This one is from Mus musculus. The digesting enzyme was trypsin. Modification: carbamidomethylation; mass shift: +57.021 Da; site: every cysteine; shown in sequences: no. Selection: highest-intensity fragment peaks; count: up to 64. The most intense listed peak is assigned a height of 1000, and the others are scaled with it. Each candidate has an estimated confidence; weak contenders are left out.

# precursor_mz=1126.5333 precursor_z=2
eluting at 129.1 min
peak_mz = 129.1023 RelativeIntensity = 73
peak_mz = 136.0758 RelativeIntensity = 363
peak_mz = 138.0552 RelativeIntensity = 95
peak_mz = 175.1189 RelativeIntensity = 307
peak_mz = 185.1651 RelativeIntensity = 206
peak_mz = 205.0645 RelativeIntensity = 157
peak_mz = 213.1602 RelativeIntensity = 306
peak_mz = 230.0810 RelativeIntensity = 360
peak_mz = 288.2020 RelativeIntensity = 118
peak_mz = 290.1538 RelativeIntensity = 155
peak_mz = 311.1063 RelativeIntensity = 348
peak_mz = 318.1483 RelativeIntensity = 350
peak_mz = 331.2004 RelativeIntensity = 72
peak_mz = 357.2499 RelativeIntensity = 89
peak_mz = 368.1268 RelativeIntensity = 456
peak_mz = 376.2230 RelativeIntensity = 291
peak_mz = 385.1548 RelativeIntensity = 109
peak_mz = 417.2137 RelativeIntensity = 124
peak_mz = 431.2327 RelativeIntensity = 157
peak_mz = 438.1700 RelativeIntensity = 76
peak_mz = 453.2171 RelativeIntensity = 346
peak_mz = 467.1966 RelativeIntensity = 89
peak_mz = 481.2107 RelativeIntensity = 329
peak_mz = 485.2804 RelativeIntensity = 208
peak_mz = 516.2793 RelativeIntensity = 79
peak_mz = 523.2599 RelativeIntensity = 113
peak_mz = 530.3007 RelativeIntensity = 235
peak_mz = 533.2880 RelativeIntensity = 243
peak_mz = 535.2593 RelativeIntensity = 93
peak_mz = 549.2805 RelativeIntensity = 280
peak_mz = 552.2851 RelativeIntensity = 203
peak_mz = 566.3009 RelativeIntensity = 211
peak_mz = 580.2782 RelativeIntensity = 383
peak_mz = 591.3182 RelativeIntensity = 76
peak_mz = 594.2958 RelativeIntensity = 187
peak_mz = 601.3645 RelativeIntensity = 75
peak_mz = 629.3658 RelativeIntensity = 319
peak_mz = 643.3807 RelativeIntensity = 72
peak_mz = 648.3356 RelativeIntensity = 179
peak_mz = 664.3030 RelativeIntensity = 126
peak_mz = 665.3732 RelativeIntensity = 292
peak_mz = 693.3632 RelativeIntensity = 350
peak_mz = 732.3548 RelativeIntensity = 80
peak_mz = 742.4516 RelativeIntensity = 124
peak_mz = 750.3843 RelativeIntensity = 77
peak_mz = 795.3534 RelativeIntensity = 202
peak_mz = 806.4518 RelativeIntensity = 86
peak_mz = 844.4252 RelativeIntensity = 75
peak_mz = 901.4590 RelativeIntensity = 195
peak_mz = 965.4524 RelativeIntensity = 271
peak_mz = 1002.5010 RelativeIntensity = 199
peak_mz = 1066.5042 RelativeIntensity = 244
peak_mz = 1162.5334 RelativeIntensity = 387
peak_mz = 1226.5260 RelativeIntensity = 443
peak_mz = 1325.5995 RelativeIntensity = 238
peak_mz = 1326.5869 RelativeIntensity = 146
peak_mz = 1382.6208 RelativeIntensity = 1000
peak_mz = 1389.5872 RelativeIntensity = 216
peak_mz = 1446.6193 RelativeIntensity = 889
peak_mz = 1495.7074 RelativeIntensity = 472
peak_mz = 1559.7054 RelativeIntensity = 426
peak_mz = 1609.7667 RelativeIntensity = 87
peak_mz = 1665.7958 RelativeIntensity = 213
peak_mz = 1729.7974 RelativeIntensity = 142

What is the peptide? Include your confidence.
LVYM(ox)GLLGYCTGLMDNM(ox)LR
Match probability: 0.95

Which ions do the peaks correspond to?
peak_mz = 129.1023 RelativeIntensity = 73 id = ?
peak_mz = 136.0758 RelativeIntensity = 363 id = imm(Y)
peak_mz = 138.0552 RelativeIntensity = 95 id = ?
peak_mz = 175.1189 RelativeIntensity = 307 id = y1
peak_mz = 185.1651 RelativeIntensity = 206 id = a2
peak_mz = 205.0645 RelativeIntensity = 157 id = ?
peak_mz = 213.1602 RelativeIntensity = 306 id = b2
peak_mz = 230.0810 RelativeIntensity = 360 id = ?
peak_mz = 288.2020 RelativeIntensity = 118 id = y2
peak_mz = 290.1538 RelativeIntensity = 155 id = ?
peak_mz = 311.1063 RelativeIntensity = 348 id = ?
peak_mz = 318.1483 RelativeIntensity = 350 id = internal M(ox)GL
peak_mz = 331.2004 RelativeIntensity = 72 id = ?
peak_mz = 357.2499 RelativeIntensity = 89 id = ?
peak_mz = 368.1268 RelativeIntensity = 456 id = internal YM(ox)G
peak_mz = 376.2230 RelativeIntensity = 291 id = b3
peak_mz = 385.1548 RelativeIntensity = 109 id = ?
peak_mz = 417.2137 RelativeIntensity = 124 id = ?
peak_mz = 431.2327 RelativeIntensity = 157 id = internal M(ox)GLL
peak_mz = 438.1700 RelativeIntensity = 76 id = ?
peak_mz = 453.2171 RelativeIntensity = 346 id = ?
peak_mz = 467.1966 RelativeIntensity = 89 id = internal VYM(ox)G
peak_mz = 481.2107 RelativeIntensity = 329 id = internal YM(ox)GL
peak_mz = 485.2804 RelativeIntensity = 208 id = y4-64
peak_mz = 516.2793 RelativeIntensity = 79 id = b5-64
peak_mz = 523.2599 RelativeIntensity = 113 id = b4
peak_mz = 530.3007 RelativeIntensity = 235 id = ?
peak_mz = 533.2880 RelativeIntensity = 243 id = ?
peak_mz = 535.2593 RelativeIntensity = 93 id = ?
peak_mz = 549.2805 RelativeIntensity = 280 id = y4
peak_mz = 552.2851 RelativeIntensity = 203 id = a5
peak_mz = 566.3009 RelativeIntensity = 211 id = ?
peak_mz = 580.2782 RelativeIntensity = 383 id = b5
peak_mz = 591.3182 RelativeIntensity = 76 id = ?
peak_mz = 594.2958 RelativeIntensity = 187 id = ?
peak_mz = 601.3645 RelativeIntensity = 75 id = ?
peak_mz = 629.3658 RelativeIntensity = 319 id = b6-64
peak_mz = 643.3807 RelativeIntensity = 72 id = ?
peak_mz = 648.3356 RelativeIntensity = 179 id = ?
peak_mz = 664.3030 RelativeIntensity = 126 id = y5
peak_mz = 665.3732 RelativeIntensity = 292 id = a6
peak_mz = 693.3632 RelativeIntensity = 350 id = b6
peak_mz = 732.3548 RelativeIntensity = 80 id = ?
peak_mz = 742.4516 RelativeIntensity = 124 id = b7-64
peak_mz = 750.3843 RelativeIntensity = 77 id = ?
peak_mz = 795.3534 RelativeIntensity = 202 id = y6
peak_mz = 806.4518 RelativeIntensity = 86 id = b7
peak_mz = 844.4252 RelativeIntensity = 75 id = ?
peak_mz = 901.4590 RelativeIntensity = 195 id = y8-64
peak_mz = 965.4524 RelativeIntensity = 271 id = y8
peak_mz = 1002.5010 RelativeIntensity = 199 id = y9-64
peak_mz = 1066.5042 RelativeIntensity = 244 id = y9
peak_mz = 1162.5334 RelativeIntensity = 387 id = y10-64
peak_mz = 1226.5260 RelativeIntensity = 443 id = y10
peak_mz = 1325.5995 RelativeIntensity = 238 id = y11-64
peak_mz = 1326.5869 RelativeIntensity = 146 id = ?
peak_mz = 1382.6208 RelativeIntensity = 1000 id = y12-64
peak_mz = 1389.5872 RelativeIntensity = 216 id = y11
peak_mz = 1446.6193 RelativeIntensity = 889 id = y12
peak_mz = 1495.7074 RelativeIntensity = 472 id = y13-64
peak_mz = 1559.7054 RelativeIntensity = 426 id = y13
peak_mz = 1609.7667 RelativeIntensity = 87 id = ?
peak_mz = 1665.7958 RelativeIntensity = 213 id = ?
peak_mz = 1729.7974 RelativeIntensity = 142 id = y15

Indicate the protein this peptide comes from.
NADH dehydrogenase [ubiquinone] 1 subunit C2 (Ndufc2, Q9CQ54), residues 31 to 49.